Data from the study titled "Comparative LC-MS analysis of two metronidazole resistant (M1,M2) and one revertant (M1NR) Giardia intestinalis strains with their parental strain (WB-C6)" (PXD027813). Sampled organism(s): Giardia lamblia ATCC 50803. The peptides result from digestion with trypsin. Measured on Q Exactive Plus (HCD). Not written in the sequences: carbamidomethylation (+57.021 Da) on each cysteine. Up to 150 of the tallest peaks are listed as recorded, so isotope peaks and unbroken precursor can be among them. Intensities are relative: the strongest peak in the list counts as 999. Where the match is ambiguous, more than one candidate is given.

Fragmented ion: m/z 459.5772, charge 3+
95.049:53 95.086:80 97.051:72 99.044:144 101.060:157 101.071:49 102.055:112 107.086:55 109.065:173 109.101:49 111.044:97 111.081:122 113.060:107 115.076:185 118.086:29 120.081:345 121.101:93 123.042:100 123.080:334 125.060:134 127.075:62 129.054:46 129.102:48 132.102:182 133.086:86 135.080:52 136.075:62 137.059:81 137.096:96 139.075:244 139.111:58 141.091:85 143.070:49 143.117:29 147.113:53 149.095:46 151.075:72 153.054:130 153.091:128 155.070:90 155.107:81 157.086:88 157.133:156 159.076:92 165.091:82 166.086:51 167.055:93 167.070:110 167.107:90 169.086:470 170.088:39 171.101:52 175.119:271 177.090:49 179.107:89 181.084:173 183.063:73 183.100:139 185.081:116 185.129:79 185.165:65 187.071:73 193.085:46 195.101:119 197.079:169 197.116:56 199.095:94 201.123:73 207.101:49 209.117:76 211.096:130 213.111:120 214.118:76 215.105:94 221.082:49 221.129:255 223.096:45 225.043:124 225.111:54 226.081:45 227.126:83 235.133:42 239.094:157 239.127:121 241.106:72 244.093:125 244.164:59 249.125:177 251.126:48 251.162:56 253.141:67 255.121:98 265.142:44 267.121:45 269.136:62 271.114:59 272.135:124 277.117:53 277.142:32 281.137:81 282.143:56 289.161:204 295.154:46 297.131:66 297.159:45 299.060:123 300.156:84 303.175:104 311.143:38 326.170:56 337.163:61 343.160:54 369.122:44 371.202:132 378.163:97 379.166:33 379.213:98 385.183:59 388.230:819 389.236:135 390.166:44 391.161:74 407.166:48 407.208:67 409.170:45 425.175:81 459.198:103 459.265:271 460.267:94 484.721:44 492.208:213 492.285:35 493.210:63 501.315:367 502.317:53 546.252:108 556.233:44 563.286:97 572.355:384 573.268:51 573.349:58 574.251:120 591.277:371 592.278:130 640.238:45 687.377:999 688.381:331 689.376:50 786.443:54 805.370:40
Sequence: TFENVVDALVNR
Reliability: 99%
Modified residues: none; Formula: C60H97N17O20; Calculated mass: 1375.7096 Da; Error: +0.1 ppm; Explained intensity: 37%; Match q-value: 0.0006; Protein: pyruvate dehydrogenase (NADP(+)) (GL50803_00114609, E2RTZ1); Protein positions: 289-300; Precursor neutral mass: 1375.710 Da
Fragment ions: 687.377 (y6), 388.230 (y3), 572.355 (y5), 591.277 (b5), 501.315 (y4), 120.081 (imm F), 688.381 (y6 isotope), 175.119 (y1), 221.129 (a2), 492.208 (b4), 289.161 (y2), 249.125 (b2), 389.236 (y3 isotope), 371.202 (y3-NH3), 592.278 (b5 isotope), 272.135 (y2-NH3), 574.251 (b5-NH3), 102.055 (imm E), 563.286 (a5), 378.163 (b3), 300.156 (DAL internal), 391.161 (FEN internal), 493.210 (b4 isotope), 251.162 (y4(2+)), 343.160 (ENV internal), 786.443 (y7), 502.317 (y4 isotope), 573.268 (b5-H2O), 805.370 (b7), 379.166 (b3 isotope)